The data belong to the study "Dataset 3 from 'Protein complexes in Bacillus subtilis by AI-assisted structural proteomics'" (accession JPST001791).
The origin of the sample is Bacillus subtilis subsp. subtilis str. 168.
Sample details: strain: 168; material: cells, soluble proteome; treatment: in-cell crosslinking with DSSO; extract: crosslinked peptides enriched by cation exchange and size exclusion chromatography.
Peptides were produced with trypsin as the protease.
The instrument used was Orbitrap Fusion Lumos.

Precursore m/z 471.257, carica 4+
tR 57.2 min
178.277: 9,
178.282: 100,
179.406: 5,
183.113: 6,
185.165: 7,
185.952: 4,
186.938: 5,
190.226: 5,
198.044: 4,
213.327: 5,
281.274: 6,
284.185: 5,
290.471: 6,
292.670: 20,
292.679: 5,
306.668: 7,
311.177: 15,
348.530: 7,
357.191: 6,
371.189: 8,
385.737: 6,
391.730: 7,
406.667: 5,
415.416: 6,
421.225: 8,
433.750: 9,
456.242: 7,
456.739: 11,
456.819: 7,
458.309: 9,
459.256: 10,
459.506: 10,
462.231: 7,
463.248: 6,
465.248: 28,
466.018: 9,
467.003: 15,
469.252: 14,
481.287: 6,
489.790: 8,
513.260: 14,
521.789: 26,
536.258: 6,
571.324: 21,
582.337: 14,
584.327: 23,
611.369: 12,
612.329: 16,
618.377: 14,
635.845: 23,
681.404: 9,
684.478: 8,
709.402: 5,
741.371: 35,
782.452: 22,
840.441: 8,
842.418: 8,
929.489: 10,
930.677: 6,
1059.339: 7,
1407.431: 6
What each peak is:
306.67 b6^2
371.19 b7^2
391.73 y8^2
456.24 y9-18^2
456.74 y9-17^2
465.25 y9^2
467.00 prec-17^4
469.25 y5
489.79 y10-64^2
513.26 b5
521.79 y10^2
571.32 y11^2
582.34 y6
584.33 y17^3
612.33 b6
635.85 y12^2
681.40 y7
741.37 b7
782.45 y8
840.44 b8
929.49 y9
Plausible peptides:
#1 MGRPAVEVIM[Oxidation]TVLHAGGK (prob. 0.99)
Chemical formula: C81H140N24O23S2 | Calculated mass: 1880.9965 Da | Share of listed intensity explained: 46% | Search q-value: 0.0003 | Protein: DNA gyrase subunit B (gyrB, P05652) | Precursor neutral mass: 1880.999 Da